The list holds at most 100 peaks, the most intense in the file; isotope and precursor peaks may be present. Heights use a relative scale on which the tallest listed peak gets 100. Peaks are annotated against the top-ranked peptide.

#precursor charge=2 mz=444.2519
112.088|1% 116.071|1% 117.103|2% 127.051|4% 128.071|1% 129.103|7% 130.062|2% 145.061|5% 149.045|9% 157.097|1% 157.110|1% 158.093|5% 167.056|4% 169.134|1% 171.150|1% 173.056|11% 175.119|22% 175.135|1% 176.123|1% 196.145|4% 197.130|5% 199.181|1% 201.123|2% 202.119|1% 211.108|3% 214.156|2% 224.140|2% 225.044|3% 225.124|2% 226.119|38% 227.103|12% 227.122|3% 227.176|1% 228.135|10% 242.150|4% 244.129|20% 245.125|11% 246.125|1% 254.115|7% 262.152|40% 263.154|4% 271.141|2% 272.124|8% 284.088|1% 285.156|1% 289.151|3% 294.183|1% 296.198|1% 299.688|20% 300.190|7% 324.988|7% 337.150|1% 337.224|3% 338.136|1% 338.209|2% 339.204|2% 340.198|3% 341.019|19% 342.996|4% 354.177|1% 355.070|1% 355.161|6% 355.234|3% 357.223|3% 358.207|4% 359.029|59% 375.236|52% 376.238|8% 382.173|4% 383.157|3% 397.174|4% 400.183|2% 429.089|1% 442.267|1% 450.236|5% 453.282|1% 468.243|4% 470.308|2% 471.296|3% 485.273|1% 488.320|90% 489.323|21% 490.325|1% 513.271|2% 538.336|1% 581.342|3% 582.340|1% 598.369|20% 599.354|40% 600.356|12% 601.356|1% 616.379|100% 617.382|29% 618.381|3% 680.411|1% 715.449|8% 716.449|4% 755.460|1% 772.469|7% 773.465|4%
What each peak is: 175.119 y1, 262.152 y2, 375.236 y3, 488.320 y4, 616.379 y5, 715.449 y6, 772.469 y7, 173.056 b2, 272.124 b3, 400.183 b4, 513.271 b5, 157.110 y1-H2O, 158.093 y1-NH3, 245.125 y2-NH3, 357.223 y3-H2O, 358.207 y3-NH3, 470.308 y4-H2O, 471.296 y4-NH3, 598.369 y5-H2O, 599.354 y5-NH3, 299.688 y5-H2O²⁺, 254.115 b3-H2O, 382.173 b4-H2O, 383.157 b4-NH3, 145.061 a2, 244.129 a3, 485.273 a5, 129.103 GV-CO internal, 157.097 GV internal, 199.181 LL-CO internal, 201.123 LS internal, 214.156 QL-CO internal, 227.176 LL internal, 228.135 VQ internal, 242.150 QL internal, 285.156 GVQ internal, 355.234 QLL internal, 442.267 QLLS internal, 112.088 Imm-R-NH3, 176.123 y1+i, 263.154 y2+i, 300.190 y5-H2O²⁺+i, 376.238 y3+i, 489.323 y4+i, 490.325 y4+2i, 600.356 y5-NH3+i, 601.356 y5-NH3+2i, 617.382 y5+i, 618.381 y5+2i, 716.449 y6+i, 773.465 y7+i
Candidates:
#1 N(+0.98)GVQLLSR (confidence 0.99)
PTMs: deamidation on N1
Chemical formula: C37H66N12O13
Intensity explained: 73%
Bond coverage: 7 of 7
From protein: RNA polymerase-associated protein CTR9 homolog (CTR9, Q6PD62)
Residues: 253-260
Species: Homo sapiens
Residues the ladder does not order: none

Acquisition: organism=Homo sapiens. Protease for the digest: trypsin. Precursors were fragmented using HCD.